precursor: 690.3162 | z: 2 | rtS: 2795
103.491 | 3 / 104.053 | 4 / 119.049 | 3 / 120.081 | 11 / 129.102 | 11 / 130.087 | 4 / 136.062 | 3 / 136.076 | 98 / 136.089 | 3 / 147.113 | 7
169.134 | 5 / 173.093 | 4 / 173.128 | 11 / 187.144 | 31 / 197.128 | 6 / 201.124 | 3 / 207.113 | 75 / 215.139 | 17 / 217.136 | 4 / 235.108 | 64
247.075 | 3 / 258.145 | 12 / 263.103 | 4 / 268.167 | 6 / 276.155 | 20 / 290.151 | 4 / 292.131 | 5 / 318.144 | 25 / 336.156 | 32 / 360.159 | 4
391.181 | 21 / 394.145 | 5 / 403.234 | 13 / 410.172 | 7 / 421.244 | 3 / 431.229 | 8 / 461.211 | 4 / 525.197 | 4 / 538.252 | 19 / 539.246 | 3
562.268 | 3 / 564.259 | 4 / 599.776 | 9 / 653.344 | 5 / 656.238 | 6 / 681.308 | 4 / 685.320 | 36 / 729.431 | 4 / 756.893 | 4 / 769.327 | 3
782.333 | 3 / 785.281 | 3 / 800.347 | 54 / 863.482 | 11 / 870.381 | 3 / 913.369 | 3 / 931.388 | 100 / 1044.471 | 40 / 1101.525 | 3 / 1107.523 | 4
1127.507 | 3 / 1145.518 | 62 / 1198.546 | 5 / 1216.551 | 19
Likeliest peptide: YATLMDFFDEK
Probability: 0.99
Could also be: none found
Precursor error: +4.6 ppm; Observed mass: 1378.618 Da; Order taken from the database: none
What each peak is: Imm-M 104.053, Imm-F 120.081, y1-H2O 129.102, y1-NH3 130.087, Imm-Y 136.076, y1 147.113, int AT 173.093, int TL-CO 187.144, int TL-H2O 197.128, a2 207.113, int TL 215.139, b2 235.108, int MD 247.075, y2-H2O 258.145, int DF 263.103, y2 276.155, b3-H2O 318.144, b3 336.156, int LMD 360.159, y3 391.181, int MDF 394.145, int DFF 410.172, b4-H2O 431.229, int DFFD 525.197, y4 538.252, b5-H2O 562.268, y9-H2O^2+ 564.259, y10-H2O^2+ 599.776, p-H2O^2+ 681.308, y5 685.320, y6-H2O 782.333, y6 800.347, y7-H2O 913.369, y7 931.388, y8 1044.471, y9-H2O 1127.507, y9 1145.518, y10-H2O 1198.546, y10 1216.551

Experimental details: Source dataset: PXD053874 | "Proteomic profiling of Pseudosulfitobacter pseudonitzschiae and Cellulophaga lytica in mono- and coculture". Organisms in this study: Cellulophaga lytica and Pseudosulfitobacter pseudonitzschiae. Conditions of this sample: material: cells from agar colonies; medium: RMAR agar (1.2% agar). The digesting enzyme was trypsin. Data were collected with HCD fragmentation on Orbitrap Exploris 480.